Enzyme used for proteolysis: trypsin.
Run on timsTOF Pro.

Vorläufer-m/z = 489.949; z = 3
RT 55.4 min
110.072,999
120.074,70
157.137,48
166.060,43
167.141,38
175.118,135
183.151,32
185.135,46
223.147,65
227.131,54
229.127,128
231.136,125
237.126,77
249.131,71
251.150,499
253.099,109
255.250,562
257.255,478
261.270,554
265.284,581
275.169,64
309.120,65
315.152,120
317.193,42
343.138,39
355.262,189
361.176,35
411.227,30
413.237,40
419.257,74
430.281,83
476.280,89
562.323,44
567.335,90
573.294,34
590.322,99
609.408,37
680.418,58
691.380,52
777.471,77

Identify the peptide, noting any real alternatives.
(tmtpro)-NGNTPLHIAAR, 99%

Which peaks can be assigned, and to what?
110.072 -> imm. H | 175.118 -> y1 | 229.127 -> y2-NH3 | 317.193 -> y3 | 419.257 -> b1 | 430.281 -> y4 | 476.280 -> b2 | 562.323 -> a3 | 567.335 -> y5 | 573.294 -> b3-NH3 | 590.322 -> b3 | 680.418 -> y6 | 777.471 -> y7

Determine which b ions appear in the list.
b1, b2 and b3.

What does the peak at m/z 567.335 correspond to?
mz=567.335; ion=y5; description=the last 5 residues (HIAAR), charge 1+

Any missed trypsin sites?
None were missed.